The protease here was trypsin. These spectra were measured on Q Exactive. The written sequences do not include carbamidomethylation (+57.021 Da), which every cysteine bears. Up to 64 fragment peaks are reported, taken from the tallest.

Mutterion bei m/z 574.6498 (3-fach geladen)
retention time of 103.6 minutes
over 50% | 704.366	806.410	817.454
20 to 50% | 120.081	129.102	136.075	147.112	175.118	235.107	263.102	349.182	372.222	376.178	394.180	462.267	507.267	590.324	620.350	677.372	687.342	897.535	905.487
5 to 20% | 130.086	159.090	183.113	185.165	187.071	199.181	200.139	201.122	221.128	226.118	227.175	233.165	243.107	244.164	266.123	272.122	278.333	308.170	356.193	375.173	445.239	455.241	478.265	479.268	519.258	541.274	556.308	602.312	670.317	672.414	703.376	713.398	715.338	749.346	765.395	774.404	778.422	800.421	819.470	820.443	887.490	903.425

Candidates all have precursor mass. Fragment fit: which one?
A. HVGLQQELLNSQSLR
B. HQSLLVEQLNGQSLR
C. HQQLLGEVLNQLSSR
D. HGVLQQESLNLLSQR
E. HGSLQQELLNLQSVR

The peptide is HQQLLGEVLNQLSSR (C).

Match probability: 0.99
Peak identities: y1 +R (175.118); y3 +SS (349.182); y4 +L (462.267); y5 +Q (590.324); y6 +N (704.366); y7 +L (817.454); b2 +HQ (266.123); b3 +Q (394.180); b4 +L (507.267); b5 +L (620.350); b6 +G (677.372); b7 +E (806.410); b8 +V (905.487); b14++ (774.404); y4-NH3 (445.239); y6-NH3 (687.342); y7-NH3 (800.421); a4 (479.268); a7 (778.422); int LS-H2O (183.113); int GE (187.071); int LL-CO (199.181); int LS (201.122); int LL (227.175); int NQ (243.107); int LNQ (356.193)